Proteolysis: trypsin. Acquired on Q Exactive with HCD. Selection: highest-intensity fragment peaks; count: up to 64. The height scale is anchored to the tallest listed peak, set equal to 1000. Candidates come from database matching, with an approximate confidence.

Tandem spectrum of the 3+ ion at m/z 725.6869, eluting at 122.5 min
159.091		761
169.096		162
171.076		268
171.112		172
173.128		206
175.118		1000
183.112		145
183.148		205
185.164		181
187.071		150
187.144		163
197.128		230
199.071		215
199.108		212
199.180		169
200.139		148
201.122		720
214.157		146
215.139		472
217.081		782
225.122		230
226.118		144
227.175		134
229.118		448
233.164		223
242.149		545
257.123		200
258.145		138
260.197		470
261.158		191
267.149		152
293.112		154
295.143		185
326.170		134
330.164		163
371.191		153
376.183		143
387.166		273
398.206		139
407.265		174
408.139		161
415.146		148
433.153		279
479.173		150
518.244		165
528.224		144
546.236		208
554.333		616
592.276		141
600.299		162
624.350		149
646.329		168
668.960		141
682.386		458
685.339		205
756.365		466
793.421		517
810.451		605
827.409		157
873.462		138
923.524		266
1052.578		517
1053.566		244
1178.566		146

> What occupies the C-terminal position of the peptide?
That is lysine (K).

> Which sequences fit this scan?
TDSEIYEDAVELQQFFIK
Certainty: 99%

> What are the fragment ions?
199.071 (b(2)-H2O), 217.081 (b(2)), 260.197 (y(2)), 330.164 (internal SEI), 371.191 (internal ELQ), 407.265 (y(3)), 408.139 (internal YED), 415.146 (b(4)-H2O), 433.153 (b(4)), 479.173 (internal YEDA), 518.244 (a(5)), 528.224 (b(5)-H2O), 546.236 (b(5)), 554.333 (y(4)), 682.386 (y(5)), 793.421 (y(6)-NH3), 810.451 (y(6)), 923.524 (y(7)), 1052.578 (y(8))